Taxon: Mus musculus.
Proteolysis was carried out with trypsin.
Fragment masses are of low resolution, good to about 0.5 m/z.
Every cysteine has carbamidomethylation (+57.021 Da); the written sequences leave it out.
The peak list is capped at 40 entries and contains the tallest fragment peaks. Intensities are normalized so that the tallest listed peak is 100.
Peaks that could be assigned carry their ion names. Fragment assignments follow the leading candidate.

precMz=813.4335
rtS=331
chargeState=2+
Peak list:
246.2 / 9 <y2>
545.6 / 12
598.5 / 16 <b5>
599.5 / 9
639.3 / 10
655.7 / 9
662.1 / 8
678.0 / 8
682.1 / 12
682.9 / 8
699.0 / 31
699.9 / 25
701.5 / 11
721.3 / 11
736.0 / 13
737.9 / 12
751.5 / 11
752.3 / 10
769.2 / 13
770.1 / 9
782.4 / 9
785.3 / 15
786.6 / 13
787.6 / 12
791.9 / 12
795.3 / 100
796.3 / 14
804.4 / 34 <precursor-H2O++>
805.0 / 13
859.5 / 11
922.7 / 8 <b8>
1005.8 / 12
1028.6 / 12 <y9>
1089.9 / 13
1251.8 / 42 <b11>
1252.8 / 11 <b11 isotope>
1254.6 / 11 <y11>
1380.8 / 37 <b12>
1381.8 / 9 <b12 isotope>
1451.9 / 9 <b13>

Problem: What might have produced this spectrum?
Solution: SRKPEPVQTLDEAR [confident, 99%]

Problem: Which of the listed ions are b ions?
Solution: b5, b8, b11, b12 and b13.

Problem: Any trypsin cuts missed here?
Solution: Count: 1. Location: after R2.

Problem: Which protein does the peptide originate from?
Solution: WD repeat domain-containing protein 83 (Wdr83, Q9DAJ4), residues 140 to 153.

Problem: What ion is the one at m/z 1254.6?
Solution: The signal at m/z 1254.6 corresponds to y11, namely the last 11 residues (PEPVQTLDEAR), charge 1+.